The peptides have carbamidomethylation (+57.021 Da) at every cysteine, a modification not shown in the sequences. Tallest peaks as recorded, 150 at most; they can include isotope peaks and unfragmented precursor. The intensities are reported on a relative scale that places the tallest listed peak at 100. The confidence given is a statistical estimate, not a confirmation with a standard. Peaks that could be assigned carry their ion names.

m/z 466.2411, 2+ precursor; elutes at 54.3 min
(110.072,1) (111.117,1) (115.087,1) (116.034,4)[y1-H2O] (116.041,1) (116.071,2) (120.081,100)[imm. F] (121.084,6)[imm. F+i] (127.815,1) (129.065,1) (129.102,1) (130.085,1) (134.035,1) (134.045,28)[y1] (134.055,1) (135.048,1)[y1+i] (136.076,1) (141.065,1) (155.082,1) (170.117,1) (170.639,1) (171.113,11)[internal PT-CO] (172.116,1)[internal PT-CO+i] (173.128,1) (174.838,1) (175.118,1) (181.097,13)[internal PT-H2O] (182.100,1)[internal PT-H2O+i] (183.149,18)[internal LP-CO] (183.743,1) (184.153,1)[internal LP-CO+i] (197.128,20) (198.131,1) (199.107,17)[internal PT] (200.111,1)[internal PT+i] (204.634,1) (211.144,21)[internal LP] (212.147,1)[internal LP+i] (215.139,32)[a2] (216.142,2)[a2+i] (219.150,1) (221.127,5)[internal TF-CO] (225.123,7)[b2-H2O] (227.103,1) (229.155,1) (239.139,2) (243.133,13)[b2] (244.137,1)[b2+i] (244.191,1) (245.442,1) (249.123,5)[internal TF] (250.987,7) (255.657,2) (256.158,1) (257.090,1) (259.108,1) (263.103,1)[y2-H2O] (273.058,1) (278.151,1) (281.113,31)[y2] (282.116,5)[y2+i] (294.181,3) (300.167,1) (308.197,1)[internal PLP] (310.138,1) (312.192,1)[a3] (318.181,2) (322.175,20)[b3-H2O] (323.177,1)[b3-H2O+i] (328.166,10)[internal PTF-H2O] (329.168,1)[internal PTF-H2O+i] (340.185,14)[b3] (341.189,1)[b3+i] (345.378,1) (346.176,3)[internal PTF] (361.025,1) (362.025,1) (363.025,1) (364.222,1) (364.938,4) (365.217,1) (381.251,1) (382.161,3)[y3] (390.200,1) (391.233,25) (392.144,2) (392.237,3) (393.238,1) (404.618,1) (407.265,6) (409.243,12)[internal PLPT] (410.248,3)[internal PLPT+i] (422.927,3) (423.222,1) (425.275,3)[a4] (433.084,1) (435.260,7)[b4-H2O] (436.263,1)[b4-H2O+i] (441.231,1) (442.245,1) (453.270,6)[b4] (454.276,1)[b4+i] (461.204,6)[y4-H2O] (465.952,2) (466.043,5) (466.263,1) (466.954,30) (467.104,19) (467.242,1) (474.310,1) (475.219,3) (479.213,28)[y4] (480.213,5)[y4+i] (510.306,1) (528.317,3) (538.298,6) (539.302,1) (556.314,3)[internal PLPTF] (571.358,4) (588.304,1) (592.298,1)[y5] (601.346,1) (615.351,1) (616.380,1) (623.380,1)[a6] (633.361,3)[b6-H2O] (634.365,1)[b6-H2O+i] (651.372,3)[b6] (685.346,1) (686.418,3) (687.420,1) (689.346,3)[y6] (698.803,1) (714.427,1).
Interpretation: ELPLPTFD
Confidence in the match: 99%
Modifications: none; Formula: C44H66N8O14; Error: -2.4 ppm; Species: Homo sapiens; Precursor neutral mass: 930.468 Da; Order taken from the database: E1-L2

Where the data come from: Taxon: Homo sapiens. Precursor fragmentation: HCD.